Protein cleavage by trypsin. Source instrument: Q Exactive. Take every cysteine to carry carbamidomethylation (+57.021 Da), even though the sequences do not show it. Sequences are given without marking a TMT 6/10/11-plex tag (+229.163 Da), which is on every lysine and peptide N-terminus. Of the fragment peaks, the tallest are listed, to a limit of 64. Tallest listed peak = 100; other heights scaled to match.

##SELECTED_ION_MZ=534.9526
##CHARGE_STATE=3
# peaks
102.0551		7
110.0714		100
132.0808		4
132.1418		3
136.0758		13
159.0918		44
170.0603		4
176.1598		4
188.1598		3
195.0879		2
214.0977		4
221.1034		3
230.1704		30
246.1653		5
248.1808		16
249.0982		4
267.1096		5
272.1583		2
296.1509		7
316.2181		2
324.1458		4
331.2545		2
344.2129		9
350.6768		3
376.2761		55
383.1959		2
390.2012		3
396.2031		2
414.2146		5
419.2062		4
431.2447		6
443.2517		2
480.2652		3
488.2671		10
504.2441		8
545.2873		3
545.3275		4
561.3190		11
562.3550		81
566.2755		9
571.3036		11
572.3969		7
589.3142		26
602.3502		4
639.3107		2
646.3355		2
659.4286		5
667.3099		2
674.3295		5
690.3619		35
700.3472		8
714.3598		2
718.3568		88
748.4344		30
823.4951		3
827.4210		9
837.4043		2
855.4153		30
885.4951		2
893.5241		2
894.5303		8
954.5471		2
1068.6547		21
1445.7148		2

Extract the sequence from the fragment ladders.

The 3+ precursor at m/z 534.9526 corresponds to a neutral mass of 1601.836 Da.

y ladder (C-terminus first), start = water + proton (19.018):
y1 376.2761: +357.2583 = K(+229.16)
y2 562.3550: +186.0789 = W
y3 748.4344: +186.0794 = W
y4 885.4951: +137.0607 = H
Between the last y ion and the whole peptide (MH+): 717.35 = unidentified residues

The b ladder begins at 1.007 (a proton) and is read from the N-terminus:
b1 344.2129: +343.2056 = N with the terminal +229.16
b2 431.2447: +87.0318 = S
b3 488.2671: +57.0224 = G
b4 589.3142: +101.0471 = T
b5 718.3568: +129.0426 = E
b6 855.4153: +137.0585 = H
MH+ less water exceeds the last b ion by 729.42, corresponding to unidentified residues

With a calculated mass of 1601.836 Da, NSGTEHWWK is the matched peptide.

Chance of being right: 0.99
Marked peaks: 102.0551 = imm E, 110.0714 = imm H, 159.0918 = imm W, 230.1704 = intact tag, 249.0982 = int. EH-H2O, 267.1096 = int. EH, 296.1509 = int. HW-CO, 316.2181 = a1, 324.1458 = int. HW, 344.2129 = b1, 376.2761 = y1, 414.2146 = b2-NH3, 419.2062 = b6-H2O^2, 431.2447 = b2, 443.2517 = y4^2, 488.2671 = b3, 545.3275 = y2-NH3, 561.3190 = a4, 562.3550 = y2, 571.3036 = b4-H2O, 589.3142 = b4, 690.3619 = a5, 700.3472 = b5-H2O, 718.3568 = b5, 748.4344 = y3, 827.4210 = a6, 837.4043 = b6-H2O, 855.4153 = b6, 885.4951 = y4